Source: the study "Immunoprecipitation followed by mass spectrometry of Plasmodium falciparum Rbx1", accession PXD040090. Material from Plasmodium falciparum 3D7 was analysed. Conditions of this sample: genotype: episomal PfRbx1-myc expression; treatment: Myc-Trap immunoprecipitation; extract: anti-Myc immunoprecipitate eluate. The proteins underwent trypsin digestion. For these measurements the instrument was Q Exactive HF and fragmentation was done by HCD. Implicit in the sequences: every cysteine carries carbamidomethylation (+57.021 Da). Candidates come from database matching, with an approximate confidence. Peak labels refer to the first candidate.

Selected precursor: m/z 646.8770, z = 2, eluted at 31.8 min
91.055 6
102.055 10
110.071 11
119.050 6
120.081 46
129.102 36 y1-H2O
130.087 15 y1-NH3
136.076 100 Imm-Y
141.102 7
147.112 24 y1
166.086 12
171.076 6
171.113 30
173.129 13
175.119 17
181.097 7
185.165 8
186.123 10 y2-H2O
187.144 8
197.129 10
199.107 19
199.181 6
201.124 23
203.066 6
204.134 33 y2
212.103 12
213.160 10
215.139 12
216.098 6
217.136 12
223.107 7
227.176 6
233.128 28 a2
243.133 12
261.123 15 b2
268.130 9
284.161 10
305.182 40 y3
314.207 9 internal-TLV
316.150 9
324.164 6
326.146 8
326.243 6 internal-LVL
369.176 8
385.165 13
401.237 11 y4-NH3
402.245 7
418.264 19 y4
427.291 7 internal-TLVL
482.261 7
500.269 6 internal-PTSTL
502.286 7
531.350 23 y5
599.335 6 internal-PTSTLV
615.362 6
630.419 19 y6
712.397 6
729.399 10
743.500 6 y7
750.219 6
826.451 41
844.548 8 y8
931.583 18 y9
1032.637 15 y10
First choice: YPTSTLVLLTGK
Confidence: 99%
Calculated monoisotopic mass: 1291.7388 Da
Explained intensity: 48%
Backbone bonds with an ion: 10 of 11
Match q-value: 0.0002
Organism: Plasmodium falciparum
Observed mass: 1291.739 Da
Residues the ladder does not order: Y1-P2